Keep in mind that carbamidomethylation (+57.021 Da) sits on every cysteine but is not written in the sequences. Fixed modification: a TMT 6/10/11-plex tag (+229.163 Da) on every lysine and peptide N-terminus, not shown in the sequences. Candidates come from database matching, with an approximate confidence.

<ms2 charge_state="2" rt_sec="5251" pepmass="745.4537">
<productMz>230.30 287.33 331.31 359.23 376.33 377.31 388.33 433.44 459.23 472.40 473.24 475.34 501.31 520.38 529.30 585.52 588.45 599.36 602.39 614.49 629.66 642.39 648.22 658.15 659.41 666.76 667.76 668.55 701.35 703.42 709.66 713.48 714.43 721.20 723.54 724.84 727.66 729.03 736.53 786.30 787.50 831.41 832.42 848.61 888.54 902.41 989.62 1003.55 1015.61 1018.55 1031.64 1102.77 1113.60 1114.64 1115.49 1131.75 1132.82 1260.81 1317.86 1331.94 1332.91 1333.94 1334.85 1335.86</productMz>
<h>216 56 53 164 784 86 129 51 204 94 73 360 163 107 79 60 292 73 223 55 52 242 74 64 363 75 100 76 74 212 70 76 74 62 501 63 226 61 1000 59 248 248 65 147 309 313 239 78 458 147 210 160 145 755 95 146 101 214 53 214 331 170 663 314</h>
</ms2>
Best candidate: ELGLVTQSGK
Probability: 0.99
Runners-up: none
Modifications: only the fixed ones; Calculated monoisotopic mass: 1488.8917 Da; Intensity explained: 42%; Cleavages seen: 8 of 9; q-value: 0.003; Source protein: Ribosome biogenesis protein NSA2 (PAPYR_5619, A0ABQ8UME6); Position in protein: 1901-1910; Species: Paratrimastix pyriformis; Measured neutral mass: 1488.893 Da; Order not shown by the fragments: V5-T6
Fragment annotation: 736.53 precursor-H2O^2+ | 376.33 y1 | 1114.64 b9 | 723.54 b5-H2O | 831.41 y6-NH3 | 642.39 b4 | 359.23 b1 | 501.31 a3 | 1018.55 y8 | 848.61 y6 | 1131.75 y9 | 1113.60 y9-H2O | 520.38 y3 | 1132.82 y9 M+1 | 1115.49 b9 M+1 | 472.40 b2 | 377.31 y1 M+1 | 529.30 b3 | 713.48 a5 | 648.22 y4 | 832.42 y6-NH3 M+1 | 614.49 a4 | 331.31 a1 | 433.44 y2

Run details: This one is from Paratrimastix pyriformis. The protein sample was treated with trypsin for digestion. Acquisition details: instrument Orbitrap Fusion, fragmentation CID. Fragments were measured at unit resolution, so match them within 0.5 m/z.